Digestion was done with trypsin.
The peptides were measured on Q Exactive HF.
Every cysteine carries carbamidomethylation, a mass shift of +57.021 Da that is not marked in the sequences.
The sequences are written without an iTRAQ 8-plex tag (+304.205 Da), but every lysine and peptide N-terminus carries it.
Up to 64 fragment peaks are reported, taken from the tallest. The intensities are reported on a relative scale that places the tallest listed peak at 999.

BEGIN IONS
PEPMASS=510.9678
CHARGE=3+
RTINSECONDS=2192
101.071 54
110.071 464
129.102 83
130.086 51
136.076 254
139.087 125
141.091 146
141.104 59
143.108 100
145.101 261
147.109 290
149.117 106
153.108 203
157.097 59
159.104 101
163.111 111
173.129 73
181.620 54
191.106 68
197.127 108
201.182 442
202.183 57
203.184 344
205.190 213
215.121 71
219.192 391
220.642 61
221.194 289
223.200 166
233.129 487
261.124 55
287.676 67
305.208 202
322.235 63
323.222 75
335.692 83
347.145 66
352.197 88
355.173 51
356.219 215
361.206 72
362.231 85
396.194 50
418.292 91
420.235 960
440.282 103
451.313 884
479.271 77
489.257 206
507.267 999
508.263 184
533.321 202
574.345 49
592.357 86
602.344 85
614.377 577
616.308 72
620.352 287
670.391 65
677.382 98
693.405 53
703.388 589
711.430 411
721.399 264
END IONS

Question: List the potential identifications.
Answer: N(deam)SITVPYK 99%

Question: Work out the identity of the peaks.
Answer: Imm-Y at 136.076, internal VP at 197.127, internal PY-CO at 233.129, internal PY at 261.124, cleaved tag at 305.208, y3++ at 356.219, b1 at 420.235, y1 at 451.313, a2 at 479.271, b2-H2O at 489.257, b2 at 507.267, a3 at 592.357, b3-H2O at 602.344, y2 at 614.377, b3 at 620.352, a4 at 693.405, b4-H2O at 703.388, y3 at 711.430, b4 at 721.399

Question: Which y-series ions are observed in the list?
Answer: y1, y2 and y3.

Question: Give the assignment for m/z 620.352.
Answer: m/z: 620.352 | Ion: b3 | Description: the first 3 residues (NSI), charge 1+

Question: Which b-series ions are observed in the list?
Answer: b1, b2, b3 and b4.